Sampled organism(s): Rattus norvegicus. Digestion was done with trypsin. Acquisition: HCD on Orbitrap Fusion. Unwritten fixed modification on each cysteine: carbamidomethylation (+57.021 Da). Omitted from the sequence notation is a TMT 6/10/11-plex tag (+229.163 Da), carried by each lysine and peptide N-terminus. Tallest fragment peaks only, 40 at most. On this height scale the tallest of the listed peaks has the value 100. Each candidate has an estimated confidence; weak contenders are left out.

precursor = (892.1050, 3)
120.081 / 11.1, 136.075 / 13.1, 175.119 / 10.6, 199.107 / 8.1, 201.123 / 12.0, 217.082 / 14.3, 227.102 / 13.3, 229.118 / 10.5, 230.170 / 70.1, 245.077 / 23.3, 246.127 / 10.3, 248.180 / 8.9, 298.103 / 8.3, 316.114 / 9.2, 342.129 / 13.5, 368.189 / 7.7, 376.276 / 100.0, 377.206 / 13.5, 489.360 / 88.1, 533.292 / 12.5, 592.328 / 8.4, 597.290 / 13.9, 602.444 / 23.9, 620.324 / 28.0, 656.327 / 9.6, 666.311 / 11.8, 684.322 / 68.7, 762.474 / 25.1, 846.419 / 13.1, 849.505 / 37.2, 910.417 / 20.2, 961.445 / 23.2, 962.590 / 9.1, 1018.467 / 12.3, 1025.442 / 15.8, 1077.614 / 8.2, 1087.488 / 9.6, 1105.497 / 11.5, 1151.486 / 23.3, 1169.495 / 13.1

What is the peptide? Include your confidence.
* M[Oxidation]YGSPEDGSIDEADLSCILK (prob. 99%)

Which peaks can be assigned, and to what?
- 376.276: y1
- 489.360: y2
- 230.170: tag ion
- 684.322: b4
- 849.505: y5
- 620.324: b4-CH4SO
- 762.474: y4
- 602.444: y3
- 245.077: int. ED
- 1151.486: b9-H2O
- 961.445: b7-CH4SO
- 910.417: b6
- 1025.442: b7
- 217.082: int. ED-CO
- 597.290: b3
- 342.129: int. PED
- 377.206: b1
- 227.102: int. PE
- 136.075: immonium Y
- 846.419: b6-CH4SO
- 1169.495: b9
- 533.292: b3-CH4SO
- 1018.467: b8-CH4SO
- 201.123: int. SI
- 666.311: b4-H2O
- 1105.497: b9-CH4SO
- 229.118: int. ID
- 656.327: a4
- 316.114: int. DEA
- 962.590: y6
- 298.103: int. DEA-H2O
- 1077.614: y7
- 199.107: int. PE-CO

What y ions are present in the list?
y1, y2, y3, y4, y5, y6 and y7.

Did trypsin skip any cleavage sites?
None.